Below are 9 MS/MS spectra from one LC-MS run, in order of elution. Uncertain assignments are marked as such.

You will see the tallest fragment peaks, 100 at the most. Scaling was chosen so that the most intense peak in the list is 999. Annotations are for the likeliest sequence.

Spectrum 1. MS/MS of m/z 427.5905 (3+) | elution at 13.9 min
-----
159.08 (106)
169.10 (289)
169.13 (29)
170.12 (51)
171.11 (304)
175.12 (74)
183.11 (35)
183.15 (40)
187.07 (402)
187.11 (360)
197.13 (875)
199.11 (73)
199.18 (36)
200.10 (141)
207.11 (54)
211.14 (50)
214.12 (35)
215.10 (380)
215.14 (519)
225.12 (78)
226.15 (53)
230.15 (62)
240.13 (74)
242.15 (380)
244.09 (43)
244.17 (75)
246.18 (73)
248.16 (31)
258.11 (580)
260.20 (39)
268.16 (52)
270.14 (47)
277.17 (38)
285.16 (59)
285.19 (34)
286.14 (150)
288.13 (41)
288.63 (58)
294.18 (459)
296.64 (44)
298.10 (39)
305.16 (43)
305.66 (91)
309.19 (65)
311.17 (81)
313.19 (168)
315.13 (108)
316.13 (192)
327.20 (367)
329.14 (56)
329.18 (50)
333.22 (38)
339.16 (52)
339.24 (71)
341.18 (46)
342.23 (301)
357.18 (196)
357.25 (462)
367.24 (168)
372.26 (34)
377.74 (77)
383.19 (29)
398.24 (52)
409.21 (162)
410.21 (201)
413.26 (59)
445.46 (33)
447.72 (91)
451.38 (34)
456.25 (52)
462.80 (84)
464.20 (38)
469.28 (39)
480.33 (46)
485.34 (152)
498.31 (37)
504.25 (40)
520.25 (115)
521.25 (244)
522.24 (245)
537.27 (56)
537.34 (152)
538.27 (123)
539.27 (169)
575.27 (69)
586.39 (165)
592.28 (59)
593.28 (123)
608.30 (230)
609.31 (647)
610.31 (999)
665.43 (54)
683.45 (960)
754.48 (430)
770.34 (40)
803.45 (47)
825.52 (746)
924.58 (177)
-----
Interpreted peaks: y2 (260.20), y3 (357.25), y4 (485.34), y5 (586.39), y6 (683.45), y6^2 (342.23), y7 (754.48), y7^2 (377.74), y8 (825.52), y8^2 (413.26), y9 (924.58), y9^2 (462.80), y10^2 (498.31), b2 (215.10), b3 (286.14), b4 (357.18), b5 (456.25), y3-H2O (339.24), y5-NH3^2 (285.19), y6-H2O (665.43), y6-H2O^2 (333.22), b4-H2O (339.16), a2 (187.11), a4 (329.18), AAP internal (240.13), AAV internal (242.15), DAA internal (258.11), APT internal (270.14), PTK-H2O internal (309.19), AAVA internal (313.19), PTK internal (327.20), AAPT internal (341.18), APTK internal (398.24)
Proposed peptide: VDAAVAAPTKPLK (likely)

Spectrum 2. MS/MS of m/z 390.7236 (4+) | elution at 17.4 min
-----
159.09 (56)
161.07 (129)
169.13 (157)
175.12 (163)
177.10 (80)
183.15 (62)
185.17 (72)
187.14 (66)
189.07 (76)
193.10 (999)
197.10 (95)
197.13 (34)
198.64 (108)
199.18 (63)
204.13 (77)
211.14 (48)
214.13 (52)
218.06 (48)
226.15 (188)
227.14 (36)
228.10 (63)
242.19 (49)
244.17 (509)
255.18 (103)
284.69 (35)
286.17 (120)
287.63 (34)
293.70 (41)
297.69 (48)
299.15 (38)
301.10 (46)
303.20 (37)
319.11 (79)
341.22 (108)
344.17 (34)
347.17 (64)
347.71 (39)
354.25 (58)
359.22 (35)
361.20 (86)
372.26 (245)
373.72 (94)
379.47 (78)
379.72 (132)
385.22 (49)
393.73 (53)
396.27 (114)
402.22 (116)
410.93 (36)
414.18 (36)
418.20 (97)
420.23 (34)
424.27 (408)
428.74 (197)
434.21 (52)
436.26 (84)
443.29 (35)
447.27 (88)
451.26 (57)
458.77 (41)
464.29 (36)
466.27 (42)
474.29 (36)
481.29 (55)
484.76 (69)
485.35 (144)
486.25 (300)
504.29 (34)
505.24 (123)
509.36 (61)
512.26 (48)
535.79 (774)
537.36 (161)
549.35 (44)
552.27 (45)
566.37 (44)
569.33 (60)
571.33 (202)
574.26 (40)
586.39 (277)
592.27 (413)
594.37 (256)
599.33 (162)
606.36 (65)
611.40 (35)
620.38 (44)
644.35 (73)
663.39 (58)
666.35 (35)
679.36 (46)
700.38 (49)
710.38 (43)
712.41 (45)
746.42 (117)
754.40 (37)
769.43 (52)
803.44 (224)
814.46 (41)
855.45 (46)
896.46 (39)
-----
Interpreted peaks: y2 (244.17), y3 (372.26), y4 (485.35), y5 (586.39), y5^2 (293.70), y6 (746.42), y6^2 (373.72), y7 (803.44), y7^2 (402.22), y8^2 (458.77), y12^3 (447.27), b3 (434.21), b5 (644.35), b7 (814.46), y2-H2O (226.15), y2-NH3 (227.14), y3-H2O (354.25), y5-H2O^2 (284.69), a1 (193.10), GC[+57.0215]T-H2O internal (301.10), GC[+57.0215]T internal (319.11), GRPL internal (424.27)
Proposed peptide: [+57.0215]-YGRPLLGC[+57.0215]TIKPK (likely)

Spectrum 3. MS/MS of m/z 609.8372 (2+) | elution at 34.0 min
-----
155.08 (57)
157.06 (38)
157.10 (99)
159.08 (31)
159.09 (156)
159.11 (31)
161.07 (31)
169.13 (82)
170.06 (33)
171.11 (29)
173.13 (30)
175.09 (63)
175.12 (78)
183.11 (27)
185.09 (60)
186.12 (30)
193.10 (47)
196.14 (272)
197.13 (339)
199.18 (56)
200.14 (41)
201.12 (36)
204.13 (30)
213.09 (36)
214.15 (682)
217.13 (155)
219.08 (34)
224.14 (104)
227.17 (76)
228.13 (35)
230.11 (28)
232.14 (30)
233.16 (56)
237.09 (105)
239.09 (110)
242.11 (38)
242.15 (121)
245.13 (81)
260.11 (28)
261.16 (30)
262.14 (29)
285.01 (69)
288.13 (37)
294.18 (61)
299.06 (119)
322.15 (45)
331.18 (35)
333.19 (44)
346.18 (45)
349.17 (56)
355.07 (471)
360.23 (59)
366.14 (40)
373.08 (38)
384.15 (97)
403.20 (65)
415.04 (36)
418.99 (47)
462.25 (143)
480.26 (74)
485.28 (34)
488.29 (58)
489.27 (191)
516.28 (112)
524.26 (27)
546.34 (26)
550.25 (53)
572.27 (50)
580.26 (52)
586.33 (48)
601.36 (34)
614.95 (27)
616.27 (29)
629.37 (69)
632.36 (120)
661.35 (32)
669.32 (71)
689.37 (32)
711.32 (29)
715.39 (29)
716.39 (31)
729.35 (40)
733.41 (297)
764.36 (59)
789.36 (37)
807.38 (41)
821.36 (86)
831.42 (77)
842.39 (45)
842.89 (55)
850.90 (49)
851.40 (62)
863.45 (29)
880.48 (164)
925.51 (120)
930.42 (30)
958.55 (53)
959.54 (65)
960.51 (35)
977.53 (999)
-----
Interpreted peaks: y2 (262.14), y3 (349.17), y4 (462.25), y6 (632.36), y7 (733.41), y8 (880.48), y9 (977.53), y9^2 (489.27), b2 (242.15), y7-H2O (715.39), y8-NH3 (863.45), y9-H2O^2 (480.26), b2-H2O (224.14), a2 (214.15), PFT internal (346.18), PFTG internal (403.20), PFTGI internal (516.28), PFTGIL internal (629.37)
Proposed peptide: QIPFTGILSN[+0.9840]K (near certain)
Mods: deamidation on N10 | Mass error: -4.7 ppm | Residues whose order the peaks leave open: Q1-I2, G6-I7, N10-K11

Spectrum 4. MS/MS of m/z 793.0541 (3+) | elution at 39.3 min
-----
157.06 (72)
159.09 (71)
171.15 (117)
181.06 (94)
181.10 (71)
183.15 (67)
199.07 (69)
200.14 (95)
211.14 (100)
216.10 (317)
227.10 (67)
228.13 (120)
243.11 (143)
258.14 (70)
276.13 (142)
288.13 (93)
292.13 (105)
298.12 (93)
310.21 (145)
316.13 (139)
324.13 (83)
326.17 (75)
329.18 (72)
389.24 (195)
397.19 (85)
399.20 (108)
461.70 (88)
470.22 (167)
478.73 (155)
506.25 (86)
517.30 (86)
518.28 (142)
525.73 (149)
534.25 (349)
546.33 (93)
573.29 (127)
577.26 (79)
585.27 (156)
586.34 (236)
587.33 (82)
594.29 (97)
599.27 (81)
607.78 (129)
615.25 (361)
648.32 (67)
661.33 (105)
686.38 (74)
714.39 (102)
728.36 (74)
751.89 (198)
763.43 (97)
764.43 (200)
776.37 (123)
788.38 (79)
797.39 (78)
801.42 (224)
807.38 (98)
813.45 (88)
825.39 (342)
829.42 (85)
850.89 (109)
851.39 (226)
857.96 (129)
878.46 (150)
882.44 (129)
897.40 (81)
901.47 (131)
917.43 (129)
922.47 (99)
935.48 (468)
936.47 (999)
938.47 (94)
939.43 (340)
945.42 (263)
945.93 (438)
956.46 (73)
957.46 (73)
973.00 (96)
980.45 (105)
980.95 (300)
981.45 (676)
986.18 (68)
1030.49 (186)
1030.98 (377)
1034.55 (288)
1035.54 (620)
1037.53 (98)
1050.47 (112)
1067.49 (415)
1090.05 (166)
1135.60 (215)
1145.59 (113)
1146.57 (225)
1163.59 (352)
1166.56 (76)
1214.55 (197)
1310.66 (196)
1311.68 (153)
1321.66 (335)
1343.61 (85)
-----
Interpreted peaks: y3 (389.24), y4 (517.30), y6 (763.43), y7 (878.46), y8 (935.48), y9 (1034.55), y10 (1163.59), y11 (1310.66), b2 (292.13), b5 (615.25), b7 (825.39), b8 (939.43), b8^2 (470.22), b9 (1067.49), b9^2 (534.25), b10 (1214.55), b10^2 (607.78), y2-H2O (258.14), y10-H2O (1145.59), y10-NH3 (1146.57), y10-H2O^2 (573.29), b7-H2O (807.38), b8-NH3^2 (461.70), b9-NH3 (1050.47), b9-NH3^2 (525.73), b10-NH3^2 (599.27), a7 (797.39), AHD internal (324.13), DPL internal (326.17)
Proposed peptide: YQAHDPLNQFQ[+0.9840]VGDFVQLEK (very likely)
Mods: deamidation on Q11 | Mass error: +0.8 ppm | Residues whose order the peaks leave open: Y1-Q2, A3-D5, P6-L7, F15-V16, L18-K20

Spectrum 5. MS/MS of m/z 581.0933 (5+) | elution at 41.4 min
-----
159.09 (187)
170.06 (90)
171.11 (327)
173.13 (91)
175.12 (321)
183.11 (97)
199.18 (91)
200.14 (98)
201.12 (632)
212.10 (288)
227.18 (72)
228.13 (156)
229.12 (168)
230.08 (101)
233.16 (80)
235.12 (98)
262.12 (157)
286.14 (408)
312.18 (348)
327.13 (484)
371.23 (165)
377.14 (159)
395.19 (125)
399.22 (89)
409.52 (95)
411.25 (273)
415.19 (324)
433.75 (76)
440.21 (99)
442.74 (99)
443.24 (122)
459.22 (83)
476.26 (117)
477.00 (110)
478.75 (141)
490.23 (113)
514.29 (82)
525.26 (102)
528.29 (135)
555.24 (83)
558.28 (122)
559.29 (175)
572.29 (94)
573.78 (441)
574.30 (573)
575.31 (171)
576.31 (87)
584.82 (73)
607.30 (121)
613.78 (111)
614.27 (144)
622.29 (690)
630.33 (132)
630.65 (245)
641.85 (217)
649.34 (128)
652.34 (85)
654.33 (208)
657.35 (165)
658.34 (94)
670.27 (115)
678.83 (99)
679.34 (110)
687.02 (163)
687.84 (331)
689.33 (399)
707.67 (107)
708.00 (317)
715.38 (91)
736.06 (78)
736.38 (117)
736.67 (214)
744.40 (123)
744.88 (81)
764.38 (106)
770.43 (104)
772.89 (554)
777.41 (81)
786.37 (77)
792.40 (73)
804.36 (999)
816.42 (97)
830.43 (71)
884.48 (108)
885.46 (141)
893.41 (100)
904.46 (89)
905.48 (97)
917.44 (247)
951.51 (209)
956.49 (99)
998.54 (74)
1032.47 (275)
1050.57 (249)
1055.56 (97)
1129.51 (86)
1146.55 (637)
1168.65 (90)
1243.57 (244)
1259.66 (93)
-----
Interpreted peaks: y1 (175.12), y2 (312.18), y3 (411.25), y4 (574.30), y5 (689.33), y6 (804.36), y7 (917.44), y7^2 (459.22), y8 (1032.47), y10 (1243.57), y10^2 (622.29), y10^3 (415.19), y11^2 (678.83), b2 (171.11), b3 (286.14), b4 (399.22), b9 (956.49), b9^2 (478.75), b10 (1055.56), b10^2 (528.29), b11 (1168.65), b11^2 (584.82), b12^2 (641.85), b13^2 (715.38), b14^2 (772.89), y10-NH3^2 (613.78), b14-NH3^2 (764.38), a4 (371.23), IN-CO internal (200.14), LD-CO internal (201.12), PN internal (212.10), IN internal (228.13), LD internal (229.12), ND internal (230.08), PH internal (235.12), NF internal (262.12), PND internal (327.13), NFD internal (377.14), DLPN internal (440.21), INFD internal (490.23), PNDID internal (555.24), PHVSH internal (558.28), PHVSHV internal (657.35), PNDIDD internal (670.27), y11^2+i (679.34)
Proposed peptide: GLDIPHVSHVINFDLPNDIDDYVHR picked at isotope +1 (near certain)
Mods: none | Residues whose order the peaks leave open: G1-L2, P5-H9, P16-N17

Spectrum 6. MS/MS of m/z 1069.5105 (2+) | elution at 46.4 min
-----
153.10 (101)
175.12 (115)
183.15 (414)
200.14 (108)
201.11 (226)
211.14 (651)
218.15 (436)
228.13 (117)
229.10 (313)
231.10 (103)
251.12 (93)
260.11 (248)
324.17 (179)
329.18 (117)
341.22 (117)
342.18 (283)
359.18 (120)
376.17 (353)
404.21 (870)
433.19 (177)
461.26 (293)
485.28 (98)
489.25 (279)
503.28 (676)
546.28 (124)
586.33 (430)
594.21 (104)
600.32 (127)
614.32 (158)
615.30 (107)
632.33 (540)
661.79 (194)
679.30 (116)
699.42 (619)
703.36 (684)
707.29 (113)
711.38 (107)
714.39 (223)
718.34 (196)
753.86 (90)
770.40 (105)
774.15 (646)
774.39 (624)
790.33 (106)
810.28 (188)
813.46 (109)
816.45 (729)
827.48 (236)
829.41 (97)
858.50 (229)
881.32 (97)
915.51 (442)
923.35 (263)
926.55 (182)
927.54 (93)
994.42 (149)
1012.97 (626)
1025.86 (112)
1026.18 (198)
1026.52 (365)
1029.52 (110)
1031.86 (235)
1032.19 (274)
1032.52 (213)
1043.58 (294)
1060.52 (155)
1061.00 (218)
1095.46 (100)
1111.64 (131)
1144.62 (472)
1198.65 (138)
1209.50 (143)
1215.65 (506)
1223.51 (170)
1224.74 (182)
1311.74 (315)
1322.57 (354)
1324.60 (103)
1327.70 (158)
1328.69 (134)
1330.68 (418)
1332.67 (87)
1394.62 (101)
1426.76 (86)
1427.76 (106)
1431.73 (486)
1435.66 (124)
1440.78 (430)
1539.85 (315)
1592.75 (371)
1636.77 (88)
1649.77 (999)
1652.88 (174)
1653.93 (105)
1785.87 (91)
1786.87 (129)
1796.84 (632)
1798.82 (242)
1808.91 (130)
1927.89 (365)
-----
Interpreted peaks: none made
Proposed peptide: not identified

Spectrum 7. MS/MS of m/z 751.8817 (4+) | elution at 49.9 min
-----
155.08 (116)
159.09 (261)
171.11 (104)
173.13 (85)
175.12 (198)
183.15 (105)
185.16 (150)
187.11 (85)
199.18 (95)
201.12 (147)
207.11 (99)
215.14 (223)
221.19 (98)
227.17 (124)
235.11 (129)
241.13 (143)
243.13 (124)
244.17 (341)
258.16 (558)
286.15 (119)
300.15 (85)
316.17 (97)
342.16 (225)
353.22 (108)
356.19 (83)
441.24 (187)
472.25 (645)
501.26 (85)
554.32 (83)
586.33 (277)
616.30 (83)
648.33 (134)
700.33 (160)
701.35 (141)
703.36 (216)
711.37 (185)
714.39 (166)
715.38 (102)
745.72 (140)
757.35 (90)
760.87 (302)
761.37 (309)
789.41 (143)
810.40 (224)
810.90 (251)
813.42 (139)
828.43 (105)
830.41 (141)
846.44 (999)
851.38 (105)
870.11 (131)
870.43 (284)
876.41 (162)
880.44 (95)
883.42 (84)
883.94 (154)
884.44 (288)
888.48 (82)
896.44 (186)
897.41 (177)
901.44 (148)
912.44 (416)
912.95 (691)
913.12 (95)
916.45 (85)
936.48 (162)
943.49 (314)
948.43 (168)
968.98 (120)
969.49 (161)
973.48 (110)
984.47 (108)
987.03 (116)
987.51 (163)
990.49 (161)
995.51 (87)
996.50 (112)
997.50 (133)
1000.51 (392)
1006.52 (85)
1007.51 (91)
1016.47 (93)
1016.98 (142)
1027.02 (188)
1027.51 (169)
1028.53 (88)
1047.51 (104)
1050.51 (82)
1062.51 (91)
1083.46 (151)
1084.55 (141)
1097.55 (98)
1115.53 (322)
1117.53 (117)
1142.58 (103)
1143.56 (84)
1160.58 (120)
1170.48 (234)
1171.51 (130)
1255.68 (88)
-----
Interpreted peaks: y2 (244.17), y5 (648.33), y7 (846.44), y8 (943.49), y8^2 (472.25), y9 (1000.51), y10 (1115.53), y18^2 (995.51), b2 (286.15), b8 (830.41), b9 (901.44), b14^2 (714.39), y7-H2O (828.43), y21-NH3^2 (1143.56), b18-NH3^2 (936.48), a2 (258.16), GIE internal (300.15), PPTFEQ internal (700.33), immonium W (159.09)
Proposed peptide: WVSGTGIEAIGDKLLNSFDGPPTFEQPK picked at isotope +1 (likely); WVSGTGIEAIGDKLLN[+0.9840]SFDGPPTFEQPK (long shot)

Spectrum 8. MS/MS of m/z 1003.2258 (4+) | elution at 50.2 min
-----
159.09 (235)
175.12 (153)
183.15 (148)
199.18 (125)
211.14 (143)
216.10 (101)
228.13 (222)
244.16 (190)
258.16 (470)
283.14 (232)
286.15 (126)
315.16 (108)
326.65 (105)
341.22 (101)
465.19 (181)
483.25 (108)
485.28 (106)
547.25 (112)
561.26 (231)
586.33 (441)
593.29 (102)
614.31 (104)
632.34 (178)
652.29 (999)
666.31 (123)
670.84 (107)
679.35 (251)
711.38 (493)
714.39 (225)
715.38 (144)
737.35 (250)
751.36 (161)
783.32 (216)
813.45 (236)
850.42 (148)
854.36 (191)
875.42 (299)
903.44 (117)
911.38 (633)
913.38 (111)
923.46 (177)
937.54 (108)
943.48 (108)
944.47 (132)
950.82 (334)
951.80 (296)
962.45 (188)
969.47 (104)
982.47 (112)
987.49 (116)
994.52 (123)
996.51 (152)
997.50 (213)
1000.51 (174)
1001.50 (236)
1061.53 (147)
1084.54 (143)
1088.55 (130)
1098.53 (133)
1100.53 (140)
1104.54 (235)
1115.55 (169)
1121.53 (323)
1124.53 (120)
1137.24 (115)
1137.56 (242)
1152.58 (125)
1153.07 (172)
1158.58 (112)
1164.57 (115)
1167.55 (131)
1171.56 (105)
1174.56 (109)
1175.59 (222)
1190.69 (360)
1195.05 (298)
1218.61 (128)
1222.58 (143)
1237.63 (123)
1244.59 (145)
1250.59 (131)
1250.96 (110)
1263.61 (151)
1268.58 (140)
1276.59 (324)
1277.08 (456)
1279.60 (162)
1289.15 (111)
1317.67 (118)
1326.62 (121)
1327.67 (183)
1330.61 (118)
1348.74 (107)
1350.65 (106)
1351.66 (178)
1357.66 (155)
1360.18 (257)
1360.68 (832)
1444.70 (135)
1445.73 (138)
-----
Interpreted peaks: y1 (175.12), y5 (652.29), y5^2 (326.65), y6 (783.32), y7 (854.36), y8 (911.38), y10 (1121.53), y10^2 (561.26), y11 (1222.58), y21^2 (1195.05), y22^2 (1276.59), b5 (547.25), b8 (875.42), b9 (962.45), b12 (1244.59), b13 (1357.66), PAN internal (283.14), NIS internal (315.16)
Proposed peptide: AAFQETNISPANLVYPLFIHEGEEDTPIGAMPGC[+57.0215]YR picked at isotope +2 (likely); AAFQETNISPAN[+0.9840]LVYPLFIHEGEEDTPIGAMPGC[+57.0215]YR picked at isotope +1 (long shot)

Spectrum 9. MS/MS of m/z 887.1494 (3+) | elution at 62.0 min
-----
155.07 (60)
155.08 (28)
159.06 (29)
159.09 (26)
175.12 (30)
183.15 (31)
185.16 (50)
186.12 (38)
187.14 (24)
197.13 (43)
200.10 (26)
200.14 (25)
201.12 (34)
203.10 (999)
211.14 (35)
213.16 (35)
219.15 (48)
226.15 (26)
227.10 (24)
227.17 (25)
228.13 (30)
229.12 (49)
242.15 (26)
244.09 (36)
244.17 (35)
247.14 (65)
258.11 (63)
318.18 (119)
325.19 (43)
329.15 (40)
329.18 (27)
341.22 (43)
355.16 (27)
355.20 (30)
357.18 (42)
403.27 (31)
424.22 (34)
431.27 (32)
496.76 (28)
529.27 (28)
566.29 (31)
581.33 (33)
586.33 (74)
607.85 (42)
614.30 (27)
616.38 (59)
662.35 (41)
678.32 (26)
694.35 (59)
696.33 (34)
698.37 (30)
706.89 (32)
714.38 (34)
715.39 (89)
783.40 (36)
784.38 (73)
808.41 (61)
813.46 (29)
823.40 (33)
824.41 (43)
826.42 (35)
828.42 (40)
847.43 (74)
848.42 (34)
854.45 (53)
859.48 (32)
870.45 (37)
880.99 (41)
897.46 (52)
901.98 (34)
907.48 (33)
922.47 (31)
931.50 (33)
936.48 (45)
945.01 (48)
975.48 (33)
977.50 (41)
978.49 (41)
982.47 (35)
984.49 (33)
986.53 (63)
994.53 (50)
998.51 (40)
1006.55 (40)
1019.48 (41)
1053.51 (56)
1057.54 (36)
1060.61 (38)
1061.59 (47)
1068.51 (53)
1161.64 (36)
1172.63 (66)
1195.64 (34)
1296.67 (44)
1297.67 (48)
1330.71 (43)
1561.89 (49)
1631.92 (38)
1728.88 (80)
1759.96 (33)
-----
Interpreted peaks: y2 (203.10), b2 (247.14), b3 (318.18), b4 (431.27), b6 (616.38), b10 (1060.61), b11^2 (581.33), b16 (1631.92), b17 (1759.96), b18^2 (945.01), b19^2 (994.53), b22^2 (1172.63), y16-H2O (1728.88), b12-H2O^2 (607.85), b14-H2O^2 (715.39), b18-NH3^2 (936.48), a2 (219.15), a4 (403.27), ALG internal (242.15), AQE internal (329.15), QSI internal (329.18), NLI internal (341.22), QEV internal (357.18)
Proposed peptide: VFALGKPVTFTAQSIAQEVENLIPS (near certain)
Mods: none | Mass error: -0.2 ppm | Cleavage: one end was not made by the enzyme | Residues whose order the peaks leave open: V1-F2, G5-K6, P7-F10, A12-A16, E20-L22, P24-S25

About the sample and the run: The analysed material came from Nicotiana benthamiana. Agroinfiltrated leaves; biotin-labelled proteins enriched on streptavidin beads, or GFP-fusions immunoprecipitated with anti-GFP nanobody beads; on-bead or S-trap trypsin digestion; C18 nanoLC, Q Exactive Plus positive mode, top-10 DDA. Sample conditions: material: leaf; treatment: vehicle (DMSO). Proteolysis was carried out with trypsin. Fragmentation was carried out by HCD.